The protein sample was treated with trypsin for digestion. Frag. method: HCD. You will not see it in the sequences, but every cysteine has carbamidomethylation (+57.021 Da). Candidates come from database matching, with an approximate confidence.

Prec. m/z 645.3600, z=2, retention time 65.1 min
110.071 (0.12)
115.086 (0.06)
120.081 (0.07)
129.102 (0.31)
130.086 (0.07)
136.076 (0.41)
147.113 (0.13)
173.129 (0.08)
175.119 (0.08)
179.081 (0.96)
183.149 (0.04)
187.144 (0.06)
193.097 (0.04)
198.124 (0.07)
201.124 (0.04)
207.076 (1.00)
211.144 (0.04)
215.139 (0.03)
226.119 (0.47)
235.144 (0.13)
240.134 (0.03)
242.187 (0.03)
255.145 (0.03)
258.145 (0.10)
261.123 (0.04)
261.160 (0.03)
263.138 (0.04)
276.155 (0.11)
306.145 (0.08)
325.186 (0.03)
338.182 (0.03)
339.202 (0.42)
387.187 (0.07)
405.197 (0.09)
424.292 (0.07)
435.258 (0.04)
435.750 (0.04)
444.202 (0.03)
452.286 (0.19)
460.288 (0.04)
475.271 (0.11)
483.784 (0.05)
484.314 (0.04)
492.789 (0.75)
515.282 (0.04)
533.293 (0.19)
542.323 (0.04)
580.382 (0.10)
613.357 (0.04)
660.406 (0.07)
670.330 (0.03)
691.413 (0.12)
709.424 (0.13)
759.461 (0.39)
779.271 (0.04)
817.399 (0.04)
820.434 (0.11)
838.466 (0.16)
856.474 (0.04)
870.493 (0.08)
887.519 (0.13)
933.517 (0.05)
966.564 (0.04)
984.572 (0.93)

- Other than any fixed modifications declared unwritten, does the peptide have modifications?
  Reportable modification: yes; carbamylation on the N-terminus.

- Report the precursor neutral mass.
  In daltons, 1288.705, from (m/z − 1.00728) × 2.

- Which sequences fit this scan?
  {"[Carbamyl]-YVPQLLKEEK": 0.99}

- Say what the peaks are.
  {"y1-H2O": 129.102, "y1-NH3": 130.086, "imm Y": 136.076, "y1": 147.113, "a1": 179.081, "int PQ-CO": 198.124, "b1": 207.076, "int PQ": 226.119, "int LK": 242.187, "y2-H2O": 258.145, "y2": 276.155, "b2": 306.145, "int VPQ": 325.186, "int PQL": 339.202, "y3-H2O": 387.187, "y3": 405.197, "y7-H2O²⁺": 435.258, "y7-NH3²⁺": 435.750, "int PQLL": 452.286, "y8-H2O²⁺": 483.784, "int LLKE": 484.314, "y8²⁺": 492.789, "y4-H2O": 515.282, "y4": 533.293, "y9²⁺": 542.323, "int PQLLK": 580.382, "int PQLLKE": 709.424, "y6": 759.461, "y7-NH3": 870.493, "y7": 887.519, "y8-H2O": 966.564, "y8": 984.572}